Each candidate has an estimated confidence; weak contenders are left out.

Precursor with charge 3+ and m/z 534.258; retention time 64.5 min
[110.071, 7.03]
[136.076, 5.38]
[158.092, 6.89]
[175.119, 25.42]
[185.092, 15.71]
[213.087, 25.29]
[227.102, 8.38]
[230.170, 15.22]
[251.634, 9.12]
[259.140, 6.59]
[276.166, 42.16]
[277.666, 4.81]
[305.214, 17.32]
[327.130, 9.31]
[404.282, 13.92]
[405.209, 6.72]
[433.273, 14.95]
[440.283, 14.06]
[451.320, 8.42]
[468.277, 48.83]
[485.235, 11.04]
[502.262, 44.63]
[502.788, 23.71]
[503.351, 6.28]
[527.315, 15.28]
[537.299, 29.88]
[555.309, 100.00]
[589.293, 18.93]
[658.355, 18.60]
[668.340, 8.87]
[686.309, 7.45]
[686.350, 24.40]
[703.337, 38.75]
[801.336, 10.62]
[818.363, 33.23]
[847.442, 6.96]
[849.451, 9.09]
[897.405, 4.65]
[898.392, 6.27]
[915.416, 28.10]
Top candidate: [TMTpro]-YSMPDNSPETR
Est. probability: 0.99
Modified residues: a TMTpro tag on the N-terminus | Theoretical neutral mass: 1599.7524 Da | Protein match: Tensin-1 (TNS1, Q9HBL0) | Residues: 1544-1554 | Species: Homo sapiens
Ions assigned: 555.309 = b2 | 468.277 = b1 | 502.262 = y4 | 276.166 = y2 | 703.337 = y6 | 818.363 = y7 | 537.299 = b2-H2O | 915.416 = y8 | 175.119 = y1 | 213.087 = internal PD | 686.350 = b3 | 589.293 = y5 | 658.355 = a3 | 305.214 = tag ion | 185.092 = internal SP | 527.315 = a2 | 440.283 = a1 | 485.235 = y4-NH3 | 801.336 = y7-NH3 | 327.130 = internal PDN | 251.634 = y4^2+ | 668.340 = b3-H2O | 227.102 = internal PE | 686.309 = y6-NH3 | 158.092 = y1-NH3 | 405.209 = y3 | 259.140 = y2-NH3 | 898.392 = y8-NH3 | 136.076 = Imm-Y | 897.405 = y8-H2O

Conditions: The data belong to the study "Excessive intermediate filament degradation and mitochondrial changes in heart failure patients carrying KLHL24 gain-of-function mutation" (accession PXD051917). This sample is of Homo sapiens origin. The protease here was trypsin. Which instrument and fragmentation? Orbitrap Exploris 480 and HCD.